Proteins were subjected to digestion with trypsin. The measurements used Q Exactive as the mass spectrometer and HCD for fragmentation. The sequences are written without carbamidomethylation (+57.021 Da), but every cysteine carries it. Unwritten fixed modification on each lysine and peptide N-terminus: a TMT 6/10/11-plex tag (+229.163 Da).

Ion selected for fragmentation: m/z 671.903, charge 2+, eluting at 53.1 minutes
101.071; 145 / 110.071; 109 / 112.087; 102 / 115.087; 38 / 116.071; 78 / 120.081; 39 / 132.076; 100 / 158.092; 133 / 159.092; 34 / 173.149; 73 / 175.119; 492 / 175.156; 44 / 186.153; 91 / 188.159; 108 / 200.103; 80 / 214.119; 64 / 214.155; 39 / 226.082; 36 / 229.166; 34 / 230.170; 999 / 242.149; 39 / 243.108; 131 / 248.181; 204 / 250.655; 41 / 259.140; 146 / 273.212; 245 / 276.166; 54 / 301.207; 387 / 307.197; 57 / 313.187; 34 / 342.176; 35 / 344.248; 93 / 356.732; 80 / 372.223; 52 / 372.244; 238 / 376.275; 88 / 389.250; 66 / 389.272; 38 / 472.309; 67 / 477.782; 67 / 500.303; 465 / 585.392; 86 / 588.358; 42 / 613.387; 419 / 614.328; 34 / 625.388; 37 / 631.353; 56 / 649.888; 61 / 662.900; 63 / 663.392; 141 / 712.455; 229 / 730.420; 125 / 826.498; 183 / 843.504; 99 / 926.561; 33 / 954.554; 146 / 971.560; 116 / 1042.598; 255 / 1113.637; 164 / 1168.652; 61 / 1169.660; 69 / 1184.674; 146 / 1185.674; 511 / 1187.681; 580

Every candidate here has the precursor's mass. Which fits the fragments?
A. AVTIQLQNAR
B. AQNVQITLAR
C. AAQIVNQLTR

It's C: AAQIVNQLTR. Matched b and y ions: 3 for A, 3 for B and 15 for C.

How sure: 99%
Explained peaks:
230.170 → intact tag
175.119 → y1
500.303 → b3
613.387 → b4
301.207 → b1
1042.598 → y9
273.212 → a1
372.244 → b2
712.455 → b5
826.498 → b6
259.140 → y2-NH3
954.554 → b7
101.071 → imm(Q)
663.392 → precursor-NH3^2
158.092 → y1-NH3
243.108 → internal NQ
730.420 → y6
971.560 → y8
112.087 → imm(R-NH3)
843.504 → y7
344.248 → a2
585.392 → a4
200.103 → internal AQ
472.309 → a3
389.250 → y3
214.119 → internal VN
662.900 → precursor-H2O^2
631.353 → y5
276.166 → y2
372.223 → y3-NH3
214.155 → internal QI-CO
242.149 → internal QI
342.176 → internal VNQ
614.328 → y5-NH3
313.187 → internal AQI
926.561 → a7